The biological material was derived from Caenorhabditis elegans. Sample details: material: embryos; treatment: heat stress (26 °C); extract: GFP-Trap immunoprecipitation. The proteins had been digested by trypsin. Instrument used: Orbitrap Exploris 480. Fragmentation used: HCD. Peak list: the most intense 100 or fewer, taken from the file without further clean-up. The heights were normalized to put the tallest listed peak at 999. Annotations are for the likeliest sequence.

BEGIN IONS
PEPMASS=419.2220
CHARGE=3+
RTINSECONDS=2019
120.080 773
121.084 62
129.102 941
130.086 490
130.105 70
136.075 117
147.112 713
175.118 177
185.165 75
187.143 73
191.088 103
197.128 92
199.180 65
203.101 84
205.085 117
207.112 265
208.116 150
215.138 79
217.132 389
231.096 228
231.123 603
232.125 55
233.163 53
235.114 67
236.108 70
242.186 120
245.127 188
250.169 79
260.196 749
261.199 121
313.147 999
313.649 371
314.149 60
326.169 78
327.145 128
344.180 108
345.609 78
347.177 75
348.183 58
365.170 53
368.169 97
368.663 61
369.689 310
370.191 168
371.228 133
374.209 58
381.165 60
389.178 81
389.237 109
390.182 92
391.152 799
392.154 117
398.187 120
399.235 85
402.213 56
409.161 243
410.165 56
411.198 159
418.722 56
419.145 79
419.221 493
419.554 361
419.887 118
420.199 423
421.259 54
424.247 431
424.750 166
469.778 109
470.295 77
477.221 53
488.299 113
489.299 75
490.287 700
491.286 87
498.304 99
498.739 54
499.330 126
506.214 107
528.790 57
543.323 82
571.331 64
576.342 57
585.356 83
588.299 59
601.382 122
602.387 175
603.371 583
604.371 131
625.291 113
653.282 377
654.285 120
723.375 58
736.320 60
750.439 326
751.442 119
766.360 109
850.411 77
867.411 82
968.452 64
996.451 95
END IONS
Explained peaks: 147.11 y1, 260.20 y2, 389.24 y3, 490.29 y4, 603.37 y5, 750.44 y6, 424.25 y7++, 409.16 b3, 205.09 b3++, 506.21 b4, 653.28 b5, 327.15 b5++, 766.36 b6, 867.41 b7, 996.45 b8, 498.74 b8++, 129.10 y1-H2O, 130.09 y1-NH3, 242.19 y2-H2O, 371.23 y3-H2O, 585.36 y5-H2O, 391.15 b3-H2O, 381.17 a3, 625.29 a5, 419.22 prec+++, 187.14 int LT-CO, 197.13 int LT-H2O, 203.10 int TE-CO, 215.14 int LT, 217.13 int PF-CO, 231.10 int TE, 245.13 int PF, 326.17 int LTE-H2O, 344.18 int LTE, 588.30 int PFLTE, 120.08 Imm-F, 121.08 Imm-F 13C, 130.11 y1-H2O 13C, 261.20 y2 13C, 392.15 b3-H2O 13C, 410.17 b3 13C, 419.55 prec+++ 13C, 419.89 prec+++ 13C2, 424.75 y7++ 13C, 491.29 y4 13C, 604.37 y5 13C, 654.29 b5 13C, 751.44 y6 13C
Top candidate: C[+39.9949]KHPFLTELK
P(correct): 70%